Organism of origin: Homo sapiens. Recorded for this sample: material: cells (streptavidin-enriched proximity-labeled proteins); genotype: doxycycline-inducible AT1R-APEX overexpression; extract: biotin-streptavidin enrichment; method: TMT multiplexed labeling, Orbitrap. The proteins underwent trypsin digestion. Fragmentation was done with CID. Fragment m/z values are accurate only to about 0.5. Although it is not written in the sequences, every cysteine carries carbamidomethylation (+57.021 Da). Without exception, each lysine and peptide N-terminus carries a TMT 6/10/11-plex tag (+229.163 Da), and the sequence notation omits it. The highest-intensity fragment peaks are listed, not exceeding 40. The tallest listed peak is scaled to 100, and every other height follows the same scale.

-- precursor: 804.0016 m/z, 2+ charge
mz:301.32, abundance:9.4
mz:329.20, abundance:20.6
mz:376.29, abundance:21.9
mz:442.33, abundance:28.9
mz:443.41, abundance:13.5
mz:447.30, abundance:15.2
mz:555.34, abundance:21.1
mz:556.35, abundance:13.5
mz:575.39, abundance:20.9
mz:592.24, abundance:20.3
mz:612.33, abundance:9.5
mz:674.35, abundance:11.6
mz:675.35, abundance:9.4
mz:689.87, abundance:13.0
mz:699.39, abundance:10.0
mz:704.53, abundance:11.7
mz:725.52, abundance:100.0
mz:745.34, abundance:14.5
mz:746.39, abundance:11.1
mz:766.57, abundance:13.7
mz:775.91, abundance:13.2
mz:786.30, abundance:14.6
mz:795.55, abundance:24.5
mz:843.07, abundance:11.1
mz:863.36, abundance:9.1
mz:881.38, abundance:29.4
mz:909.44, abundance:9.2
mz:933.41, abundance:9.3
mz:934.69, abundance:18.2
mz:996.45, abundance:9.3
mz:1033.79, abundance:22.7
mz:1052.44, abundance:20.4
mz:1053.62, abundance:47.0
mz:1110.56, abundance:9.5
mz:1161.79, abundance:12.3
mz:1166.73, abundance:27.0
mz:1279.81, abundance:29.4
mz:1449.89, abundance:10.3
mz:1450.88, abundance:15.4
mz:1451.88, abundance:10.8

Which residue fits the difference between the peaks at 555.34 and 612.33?
A gap of 56.99 fits glycine (G), residue mass 57.02.

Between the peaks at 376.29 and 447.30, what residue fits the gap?
The residue matching the gap of 71.01 is alanine (A), residue mass 71.04.

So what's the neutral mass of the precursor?
Multiplying (m/z − 1.00728) by 2 gives a neutral mass of 1605.989 Da.

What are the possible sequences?
* VLLGSYAVQAK (0.99)

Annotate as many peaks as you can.
301.32 (a1) | 329.20 (b1) | 376.29 (y1) | 442.33 (b2) | 447.30 (y2) | 555.34 (b3) | 575.39 (y3) | 612.33 (b4) | 674.35 (y4) | 699.39 (b5) | 745.34 (y5) | 933.41 (b7) | 1052.44 (y8)

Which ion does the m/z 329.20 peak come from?
The signal at m/z 329.20 corresponds to b1, namely the first residue (V), charge 1+.

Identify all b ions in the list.
b1, b2, b3, b4, b5 and b7.